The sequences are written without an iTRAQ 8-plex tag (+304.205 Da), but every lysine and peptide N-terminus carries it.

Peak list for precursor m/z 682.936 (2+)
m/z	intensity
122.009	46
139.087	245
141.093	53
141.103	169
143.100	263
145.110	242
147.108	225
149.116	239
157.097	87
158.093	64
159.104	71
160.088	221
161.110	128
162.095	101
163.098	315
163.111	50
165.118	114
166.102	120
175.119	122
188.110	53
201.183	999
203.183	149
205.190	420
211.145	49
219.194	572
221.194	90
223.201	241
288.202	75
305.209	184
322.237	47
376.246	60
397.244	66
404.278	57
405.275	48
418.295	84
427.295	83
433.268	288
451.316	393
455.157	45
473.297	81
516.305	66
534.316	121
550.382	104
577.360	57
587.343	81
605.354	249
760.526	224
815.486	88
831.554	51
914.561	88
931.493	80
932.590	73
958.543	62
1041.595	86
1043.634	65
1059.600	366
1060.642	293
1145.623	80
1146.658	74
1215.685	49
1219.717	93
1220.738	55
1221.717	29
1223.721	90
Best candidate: QTAPLVK
Confidence: 99%
Elemental formula: C48[13C]14H109N15[15N]2O16
Monoisotopic mass: 1363.8649 Da
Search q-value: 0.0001
Protein: Adenylate kinase 2, mitochondrial (AK2, A0A3Q1FGA2)
Taxon: Acanthochromis polyacanthus
Residues the ladder does not order: P4-L5
Matched peaks: 451.32 [y1]; 433.27 [b1]; 605.35 [b3]; 760.53 [y4]; 305.21 [whole tag]; 534.32 [b2]; 550.38 [y2]; 815.49 [b5]; 914.56 [b6]; 587.34 [b3-H2O]; 932.59 [y6]; 516.31 [b2-H2O]; 577.36 [a3]; 831.55 [y5]; 405.28 [a1]

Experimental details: The sample originates from Acanthochromis polyacanthus. Experimental condition: material: whole brain; time: juvenile, 5 weeks old; extract: protein, tryptic peptides, SCX fractionated; mixed channels: control and elevated CO2 (short-term, long-term, inter-generational) for sensitive and tolerant parental phenotypes. Proteins were subjected to digestion with trypsin. These spectra were measured on Q Exactive HF.